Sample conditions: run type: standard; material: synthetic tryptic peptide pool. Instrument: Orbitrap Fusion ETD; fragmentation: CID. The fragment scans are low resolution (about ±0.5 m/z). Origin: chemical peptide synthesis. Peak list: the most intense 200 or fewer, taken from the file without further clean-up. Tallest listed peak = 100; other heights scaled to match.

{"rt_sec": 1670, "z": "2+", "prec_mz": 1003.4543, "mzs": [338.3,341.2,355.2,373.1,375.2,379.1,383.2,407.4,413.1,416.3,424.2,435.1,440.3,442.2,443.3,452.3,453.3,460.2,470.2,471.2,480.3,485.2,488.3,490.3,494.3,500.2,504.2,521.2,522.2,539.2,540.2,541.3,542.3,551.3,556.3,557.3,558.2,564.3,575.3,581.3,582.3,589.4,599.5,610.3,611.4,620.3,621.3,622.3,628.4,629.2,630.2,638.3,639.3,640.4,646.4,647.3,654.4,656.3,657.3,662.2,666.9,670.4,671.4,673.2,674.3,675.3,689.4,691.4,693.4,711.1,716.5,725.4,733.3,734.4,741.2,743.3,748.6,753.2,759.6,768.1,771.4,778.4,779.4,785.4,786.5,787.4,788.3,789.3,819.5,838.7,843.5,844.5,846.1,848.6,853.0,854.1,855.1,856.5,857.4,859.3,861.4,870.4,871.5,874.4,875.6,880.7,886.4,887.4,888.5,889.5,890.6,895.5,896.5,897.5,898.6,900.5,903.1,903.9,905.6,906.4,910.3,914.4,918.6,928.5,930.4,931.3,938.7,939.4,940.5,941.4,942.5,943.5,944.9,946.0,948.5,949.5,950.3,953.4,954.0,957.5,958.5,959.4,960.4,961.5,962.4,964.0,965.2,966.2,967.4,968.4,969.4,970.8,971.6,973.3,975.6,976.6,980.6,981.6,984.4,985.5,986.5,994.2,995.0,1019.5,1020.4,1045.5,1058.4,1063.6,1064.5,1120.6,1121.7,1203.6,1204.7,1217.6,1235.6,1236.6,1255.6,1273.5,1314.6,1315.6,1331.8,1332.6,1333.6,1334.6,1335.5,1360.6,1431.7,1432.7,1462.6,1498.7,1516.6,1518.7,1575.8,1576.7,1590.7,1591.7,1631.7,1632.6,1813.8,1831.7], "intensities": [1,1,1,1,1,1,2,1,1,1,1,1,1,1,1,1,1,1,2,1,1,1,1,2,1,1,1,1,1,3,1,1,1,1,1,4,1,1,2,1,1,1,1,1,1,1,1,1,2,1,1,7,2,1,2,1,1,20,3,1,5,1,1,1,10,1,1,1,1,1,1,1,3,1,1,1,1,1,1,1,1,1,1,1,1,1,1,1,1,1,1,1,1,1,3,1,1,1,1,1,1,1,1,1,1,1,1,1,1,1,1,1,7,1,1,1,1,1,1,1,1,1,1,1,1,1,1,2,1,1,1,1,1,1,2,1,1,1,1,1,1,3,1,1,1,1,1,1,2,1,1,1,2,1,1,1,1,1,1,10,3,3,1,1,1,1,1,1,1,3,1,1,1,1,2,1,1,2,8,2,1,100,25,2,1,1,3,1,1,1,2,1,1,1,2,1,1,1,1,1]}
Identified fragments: y7 at 733.3 | y9 +SQ at 948.5 | y11 +GD at 1120.6 | y12 +N[Deamidated] at 1235.6 | y13 +P at 1332.6 | y13(2+) at 666.9 | y14 +V at 1431.7 | y17(2+) +EGS at 853.0 | y18(2+) +S at 896.5 | b7 at 674.3 | y13-H2O at 1314.6 | b6-H2O at 557.3 | b7-H2O at 656.3 | b6-H2O 13C at 558.2 | b7 13C at 675.3 | y7 13C at 734.4 | y9 13C at 949.5 | y11 13C at 1121.7 | y12 13C at 1236.6 | y13-H2O 13C at 1315.6 | y13 13C at 1333.6 | y14 13C at 1432.7
ID: DVSEGSVPN[Deamidated]GDSQSGVDSLR (prob. 0.98)
Calculated mass: 2004.8872 Da; Precursor error: +3.4 ppm; Explained intensity: 55%; Cleavages seen: 8 of 19; Precursor neutral mass: 2004.894 Da; Residues the ladder does not order: D1-V2, E4-S6, G10-D11, S12-Q13, S14-R20